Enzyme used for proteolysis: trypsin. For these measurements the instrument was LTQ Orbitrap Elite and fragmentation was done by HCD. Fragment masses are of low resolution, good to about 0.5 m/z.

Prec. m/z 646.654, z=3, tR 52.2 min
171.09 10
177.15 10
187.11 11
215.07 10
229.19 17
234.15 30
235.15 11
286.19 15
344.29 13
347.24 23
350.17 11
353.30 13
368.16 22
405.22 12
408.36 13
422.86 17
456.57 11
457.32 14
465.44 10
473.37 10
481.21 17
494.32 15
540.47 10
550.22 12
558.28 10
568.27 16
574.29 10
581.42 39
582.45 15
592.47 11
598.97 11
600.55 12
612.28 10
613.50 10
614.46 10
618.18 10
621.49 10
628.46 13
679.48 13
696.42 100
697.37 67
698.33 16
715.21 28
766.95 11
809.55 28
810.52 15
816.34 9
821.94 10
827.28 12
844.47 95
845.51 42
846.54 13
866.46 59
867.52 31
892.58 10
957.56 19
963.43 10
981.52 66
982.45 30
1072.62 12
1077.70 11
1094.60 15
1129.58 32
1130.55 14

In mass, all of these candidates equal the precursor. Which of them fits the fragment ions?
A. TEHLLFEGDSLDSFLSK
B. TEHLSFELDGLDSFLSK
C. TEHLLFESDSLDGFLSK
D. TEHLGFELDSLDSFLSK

Answer: B
Compare the matched b and y ions: 13 for A, 22 for B, 10 for C and 12 for D.

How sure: 99%
Marked peaks: 234.15 y2 | 347.24 y3 | 350.17 b3-H2O | 368.16 b3 | 405.22 y7^2 | 422.86 b7^2 | 481.21 b4 | 494.32 y4 | 568.27 b5 | 581.42 y5 | 582.45 y5 iso1 | 612.28 y11^2 | 679.48 b12^2 | 696.42 y6 | 809.55 y7 | 810.52 y7 iso1 | 844.47 b7 | 845.51 b7 iso1 | 866.46 y8 | 867.52 y8 iso1 | 957.56 b8 | 981.52 y9 | 982.45 y9 iso1 | 1072.62 b9 | 1094.60 y10 | 1129.58 b10 | 1130.55 b10 iso1